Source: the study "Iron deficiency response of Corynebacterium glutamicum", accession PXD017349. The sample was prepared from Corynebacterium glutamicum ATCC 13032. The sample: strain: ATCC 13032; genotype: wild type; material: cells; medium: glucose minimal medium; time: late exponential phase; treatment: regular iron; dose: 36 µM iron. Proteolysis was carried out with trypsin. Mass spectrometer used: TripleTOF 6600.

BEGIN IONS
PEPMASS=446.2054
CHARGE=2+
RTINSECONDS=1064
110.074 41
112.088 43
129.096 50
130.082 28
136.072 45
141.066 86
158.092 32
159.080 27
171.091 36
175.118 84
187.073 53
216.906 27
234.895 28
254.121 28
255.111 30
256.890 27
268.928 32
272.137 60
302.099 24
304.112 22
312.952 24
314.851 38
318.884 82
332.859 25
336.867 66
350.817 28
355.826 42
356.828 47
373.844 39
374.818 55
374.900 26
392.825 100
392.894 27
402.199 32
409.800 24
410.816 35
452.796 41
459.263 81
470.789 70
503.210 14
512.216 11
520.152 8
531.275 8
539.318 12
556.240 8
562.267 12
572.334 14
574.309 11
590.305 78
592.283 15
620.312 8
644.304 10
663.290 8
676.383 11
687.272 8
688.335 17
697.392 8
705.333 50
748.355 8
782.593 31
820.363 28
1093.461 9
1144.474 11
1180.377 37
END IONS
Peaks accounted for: 175.118 -> y1 | 459.263 -> y4 | 590.305 -> y5 | 705.333 -> y6 | 820.363 -> y7 | 187.073 -> b2 | 302.099 -> b3 | 158.092 -> y1-NH3 | 272.137 -> y2-NH3 | 112.088 -> imm(R-NH3)
Top hit: ADDMGLNR
Confidence: 99%
Mods: none
Calculated monoisotopic mass: 890.3916 Da
Error: +5.2 ppm
Cleavages seen: 5 of 7
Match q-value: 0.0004
Residues whose order the peaks leave open: G5-N7